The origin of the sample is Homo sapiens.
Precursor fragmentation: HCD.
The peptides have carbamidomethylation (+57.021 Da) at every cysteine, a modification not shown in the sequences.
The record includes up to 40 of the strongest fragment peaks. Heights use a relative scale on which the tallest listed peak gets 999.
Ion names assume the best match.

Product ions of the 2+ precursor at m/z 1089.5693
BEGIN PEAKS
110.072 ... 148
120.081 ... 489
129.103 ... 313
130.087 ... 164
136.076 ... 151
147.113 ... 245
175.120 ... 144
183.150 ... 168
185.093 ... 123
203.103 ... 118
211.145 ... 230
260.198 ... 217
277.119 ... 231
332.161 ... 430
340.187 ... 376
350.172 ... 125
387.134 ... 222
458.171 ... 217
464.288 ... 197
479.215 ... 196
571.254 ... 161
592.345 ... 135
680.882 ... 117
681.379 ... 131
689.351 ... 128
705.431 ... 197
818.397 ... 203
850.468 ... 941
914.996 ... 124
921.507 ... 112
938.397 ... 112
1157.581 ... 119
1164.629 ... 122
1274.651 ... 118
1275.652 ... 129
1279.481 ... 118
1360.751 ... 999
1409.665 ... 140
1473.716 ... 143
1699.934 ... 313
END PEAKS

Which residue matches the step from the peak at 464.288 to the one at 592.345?
Subtraction gives 128.057, which matches the residue mass of glutamine (Q) (128.059).

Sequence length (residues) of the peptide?
The peptide is 19 residues long.

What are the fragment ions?
147.113 is y1+; 260.198 is y2+; 464.288 is y4+; 592.345 is y5+; 705.431 is y6+; 921.507 is y8+; 1164.629 is y10+; 1360.751 is y12+; 680.882 is y12++; 1699.934 is y15+; 850.468 is y15++; 914.996 is y16++; 203.103 is b2+; 350.172 is b3+; 479.215 is b4+; 689.351 is b6+; 818.397 is b7+; 1473.716 is b13+; 129.103 is y1-H2O+; 130.087 is y1-NH3+; 185.093 is b2-H2O+; 332.161 is b3-H2O+; 183.150 is int PL-CO; 211.145 is int PL; 277.119 is int FE; 340.187 is int EPL; 120.081 is imm F; 681.379 is y12++ 13C

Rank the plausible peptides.
#1 TTFEPLEPVKDTDIQGFLK (confident, 99%)